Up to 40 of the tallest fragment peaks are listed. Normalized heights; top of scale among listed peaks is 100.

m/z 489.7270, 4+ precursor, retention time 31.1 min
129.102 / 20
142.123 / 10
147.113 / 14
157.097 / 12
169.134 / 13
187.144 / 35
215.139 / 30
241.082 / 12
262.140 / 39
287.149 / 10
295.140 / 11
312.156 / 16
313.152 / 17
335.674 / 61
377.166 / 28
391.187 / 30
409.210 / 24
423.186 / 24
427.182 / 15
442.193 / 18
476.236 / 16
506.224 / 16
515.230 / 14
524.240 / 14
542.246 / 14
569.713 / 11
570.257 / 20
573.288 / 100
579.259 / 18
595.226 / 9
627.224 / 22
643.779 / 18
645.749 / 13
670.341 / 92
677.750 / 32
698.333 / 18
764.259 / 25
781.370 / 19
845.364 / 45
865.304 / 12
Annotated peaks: y1 (147.113) | y2 (262.140) | y3 (377.166) | y4 (476.236) | y5 (573.288) | y5++ (287.149) | y6 (670.341) | y6++ (335.674) | b6 (698.333) | b7 (845.364) | b7++ (423.186) | b9++ (515.230) | b10++ (579.259) | b11++ (643.779) | y1-H2O (129.102) | y7-H2O (781.370) | y7-H2O++ (391.187) | b9-H2O++ (506.224) | b10-H2O++ (570.257) | int(PSQ-H2O) (295.140) | int(PVD) (312.156) | int(PSQ) (313.152) | int(PPVD) (409.210) | int(PVDD) (427.182) | int(PSQE) (442.193)
Peptide: KHMDSVM[+15.9949]PSQEPPVDDK
ID confidence: moderate
Runners-up: KHM[+15.9949]DSVMPSQEPPVDDK [very weak]
Source protein: Protein kinase C zeta type (PRKCZ, Q05513); Location: 182-198; Observed mass: 1954.879 Da

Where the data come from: Organism(s): Homo sapiens. Proteins were cut into peptides with trypsin. Fragmentation: HCD.